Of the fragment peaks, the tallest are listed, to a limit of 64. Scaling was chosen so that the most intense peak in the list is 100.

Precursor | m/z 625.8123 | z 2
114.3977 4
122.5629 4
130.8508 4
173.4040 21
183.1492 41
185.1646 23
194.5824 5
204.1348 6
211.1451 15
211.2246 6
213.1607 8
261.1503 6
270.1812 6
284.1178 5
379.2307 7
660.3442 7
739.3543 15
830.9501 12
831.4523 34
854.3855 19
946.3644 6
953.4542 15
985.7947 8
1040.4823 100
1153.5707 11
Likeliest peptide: PISVDFSWSGR (confident)
Modified residues: none
Molecular formula: C57H83N15O17
Monoisotopic mass: 1249.6091 Da
Mass error: +0.7 ppm
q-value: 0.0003
Protein: Uncharacterized protein (FEAC_18150, A0A0D8FT46)
Organism: Ferrimicrobium acidiphilum
Residues the ladder does not order: F6-R11
Annotated peaks:
739.3543,y6
854.3855,y7
953.4542,y8
1040.4823,y9
1153.5707,y10
211.1451,b2
379.2307,b4-H2O
183.1492,a2
270.1812,a3

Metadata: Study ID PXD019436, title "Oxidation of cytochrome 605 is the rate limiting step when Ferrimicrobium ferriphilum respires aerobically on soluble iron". Biological source: Ferrimicrobium acidiphilum DSM 19497. Recorded for this sample: strain: DSM 19497; material: cells. The protease used was trypsin. Note that the data were acquired on Orbitrap Fusion with HCD fragmentation.